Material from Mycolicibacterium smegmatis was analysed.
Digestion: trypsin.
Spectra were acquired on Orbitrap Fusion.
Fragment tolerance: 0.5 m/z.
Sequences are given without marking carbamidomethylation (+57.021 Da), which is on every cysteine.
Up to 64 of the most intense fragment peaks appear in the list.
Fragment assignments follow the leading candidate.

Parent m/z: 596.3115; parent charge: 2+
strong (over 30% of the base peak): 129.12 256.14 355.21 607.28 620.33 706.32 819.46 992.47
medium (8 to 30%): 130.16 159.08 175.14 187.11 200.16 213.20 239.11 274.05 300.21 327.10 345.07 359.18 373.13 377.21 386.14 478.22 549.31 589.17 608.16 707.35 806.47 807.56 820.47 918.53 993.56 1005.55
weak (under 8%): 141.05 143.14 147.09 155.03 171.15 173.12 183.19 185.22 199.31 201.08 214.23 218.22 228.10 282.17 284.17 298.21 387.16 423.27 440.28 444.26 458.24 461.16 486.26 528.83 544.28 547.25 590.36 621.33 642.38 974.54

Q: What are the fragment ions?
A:
y1-H2O 129.12
y1 147.09
imm W 159.08
b2-NH3 183.19
b2 200.16
y2 218.22
b3 386.14
a4 544.28
y5 549.31
y6 620.33
y6 isotope 621.33
y7 806.47
y7 isotope 807.56
y8 992.47
y8 isotope 993.56

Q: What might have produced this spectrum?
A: AKWWATETAK
Confidence in the match: 0.99

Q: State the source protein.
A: Acyl-[acyl-carrier-protein] dehydrogenase MbtN (MSMEI_5062, I7GDP0), residues 320 to 329.

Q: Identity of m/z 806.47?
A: Assignment for m/z 806.47: y7, i.e. the last 7 residues (WATETAK), charge 1+.